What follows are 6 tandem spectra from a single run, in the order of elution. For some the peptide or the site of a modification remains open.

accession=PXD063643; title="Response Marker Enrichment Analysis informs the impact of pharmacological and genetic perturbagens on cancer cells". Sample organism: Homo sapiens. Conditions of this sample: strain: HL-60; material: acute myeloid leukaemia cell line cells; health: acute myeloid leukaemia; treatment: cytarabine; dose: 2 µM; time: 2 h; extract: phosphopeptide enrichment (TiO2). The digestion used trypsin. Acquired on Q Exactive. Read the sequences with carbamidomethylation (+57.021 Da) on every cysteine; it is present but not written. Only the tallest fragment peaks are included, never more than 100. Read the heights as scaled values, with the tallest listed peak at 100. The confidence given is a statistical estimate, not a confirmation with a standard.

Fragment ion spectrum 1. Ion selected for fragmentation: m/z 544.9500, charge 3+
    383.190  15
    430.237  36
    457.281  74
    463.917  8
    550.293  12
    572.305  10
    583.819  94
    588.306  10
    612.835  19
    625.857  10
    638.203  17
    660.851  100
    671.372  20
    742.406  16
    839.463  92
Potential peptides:
1) KSS(ph)PSVKPAVDPAAAK | 0.60
2) KS(ph)SPSVKPAVDPAAAK | 0.20
3) KSSPS(ph)VKPAVDPAAAK | 0.05
Too few site-determining ions to place the modification firmly.
Identified fragments under the best match:
839.463  y9
457.281  y5
671.372  y7
742.406  y8
383.190  internal PAVD
625.857  y13++
572.305  y6

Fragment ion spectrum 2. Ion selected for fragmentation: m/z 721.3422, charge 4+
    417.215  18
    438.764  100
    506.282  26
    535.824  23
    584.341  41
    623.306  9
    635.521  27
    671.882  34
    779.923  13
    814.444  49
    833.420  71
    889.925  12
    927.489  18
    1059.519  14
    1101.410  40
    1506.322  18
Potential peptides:
1) RRPGAQPLPPPPPS(ph)QS(ph)PEPTEPHPR | 0.90
Identified fragments:
438.764  b8++
833.420  y7
584.341  b11++
506.282  y4
417.215  y7++
1059.519  y9
779.923  b15-H3PO4++

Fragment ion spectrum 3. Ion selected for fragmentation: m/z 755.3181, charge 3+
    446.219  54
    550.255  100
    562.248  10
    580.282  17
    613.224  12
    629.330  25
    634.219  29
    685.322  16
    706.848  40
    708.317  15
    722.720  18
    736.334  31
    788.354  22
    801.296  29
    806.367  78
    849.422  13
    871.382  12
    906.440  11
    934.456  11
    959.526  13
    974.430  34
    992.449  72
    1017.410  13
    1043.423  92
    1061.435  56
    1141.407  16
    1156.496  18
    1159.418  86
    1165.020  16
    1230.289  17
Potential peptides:
1) QQPPEPEWIGDGESTS(ph)PSDK | 0.85
2) something else | 0.15
Identified fragments:
550.255  internal PPEPE
1159.418  y11
806.367  b7
992.449  b8
1061.435  y11-H3PO4
446.219  y4
974.430  b8-H2O
736.334  internal PPEPEW
801.296  y7
788.354  b7-H2O
580.282  b5
1141.407  y11-H2O
613.224  y5

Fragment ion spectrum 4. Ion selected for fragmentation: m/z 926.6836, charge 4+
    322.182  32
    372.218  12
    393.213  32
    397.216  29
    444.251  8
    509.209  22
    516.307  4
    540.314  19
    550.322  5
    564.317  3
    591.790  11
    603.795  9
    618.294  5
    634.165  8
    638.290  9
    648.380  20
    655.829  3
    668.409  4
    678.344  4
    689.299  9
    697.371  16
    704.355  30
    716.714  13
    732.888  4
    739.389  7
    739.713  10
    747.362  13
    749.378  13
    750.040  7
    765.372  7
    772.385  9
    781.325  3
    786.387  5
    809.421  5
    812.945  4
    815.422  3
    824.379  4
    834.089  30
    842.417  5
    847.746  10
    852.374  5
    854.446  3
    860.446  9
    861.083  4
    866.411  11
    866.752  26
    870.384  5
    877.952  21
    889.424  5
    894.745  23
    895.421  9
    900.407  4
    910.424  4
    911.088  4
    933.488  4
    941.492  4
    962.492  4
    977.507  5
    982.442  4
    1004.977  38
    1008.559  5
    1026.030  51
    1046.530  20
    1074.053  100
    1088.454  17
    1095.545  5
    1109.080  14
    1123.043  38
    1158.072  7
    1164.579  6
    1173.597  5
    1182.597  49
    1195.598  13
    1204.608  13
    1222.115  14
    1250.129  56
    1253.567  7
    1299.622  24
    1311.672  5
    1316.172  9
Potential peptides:
1) (pyro)-QLPALDGSLMGPES(ph)PPAQEEEAPVS(ph)PHKKPAPQK | 0.75
2) (pyro)-QLPALDGS(ph)LMGPESPPAQEEEAPVS(ph)PHKKPAPQK | 0.10
Too few site-determining ions to place the modification firmly.
Identified fragments under the best match:
1123.043  y20++
393.213  b4
648.380  y12-H3PO4++
540.314  y5
697.371  y12++
747.362  b8-H2O
860.446  b9-H2O
765.372  b8
550.322  y10-H3PO4++
668.409  y6
678.344  b7
732.888  y13++
812.945  y15-H3PO4++
941.492  y17-H3PO4++

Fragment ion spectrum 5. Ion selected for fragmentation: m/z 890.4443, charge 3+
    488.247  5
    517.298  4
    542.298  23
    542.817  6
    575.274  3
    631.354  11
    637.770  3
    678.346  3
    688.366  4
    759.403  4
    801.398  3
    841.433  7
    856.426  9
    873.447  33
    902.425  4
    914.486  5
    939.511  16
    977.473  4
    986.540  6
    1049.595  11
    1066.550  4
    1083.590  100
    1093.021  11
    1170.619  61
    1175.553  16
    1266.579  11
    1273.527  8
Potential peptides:
1) ALS(ph)YASLDKEDLLSPINQNTLQR | 0.65
2) ALSYAS(ph)LDKEDLLSPINQNTLQR | 0.25
Too few site-determining ions to place the modification firmly.
Identified fragments under the best match:
1083.590  y9
1170.619  y10
873.447  y7
542.298  y9++
1175.553  b11-H3PO4
631.354  y5
856.426  y7-NH3
1273.527  b11
986.540  y8
488.247  b5-H3PO4
759.403  y6
1066.550  y9-NH3
688.366  b7-H3PO4
575.274  b6-H3PO4

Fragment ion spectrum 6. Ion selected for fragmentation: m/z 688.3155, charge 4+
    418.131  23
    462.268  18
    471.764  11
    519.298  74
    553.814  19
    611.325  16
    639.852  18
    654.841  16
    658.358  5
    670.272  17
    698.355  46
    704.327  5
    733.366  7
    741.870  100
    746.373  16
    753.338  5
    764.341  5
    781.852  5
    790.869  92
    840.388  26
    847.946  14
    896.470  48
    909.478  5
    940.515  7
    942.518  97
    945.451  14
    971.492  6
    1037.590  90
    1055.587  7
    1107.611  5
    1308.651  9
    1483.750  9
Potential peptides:
1) (ac)-MEDLDQSPLVSSSDS(ph)PPRPQPAFK | 0.90
Identified fragments:
741.870  y14-H3PO4++
790.869  y14++
1037.590  y9
519.298  y9++
896.470  y17-H3PO4++
698.355  y13-H3PO4++
840.388  y15++
418.131  b3
553.814  y10-H3PO4++
462.268  y4
654.841  y12-H3PO4++
611.325  y11-H3PO4++
847.946  y16-H3PO4++
945.451  y17++
1308.651  y12-H3PO4
781.852  y14-H2O++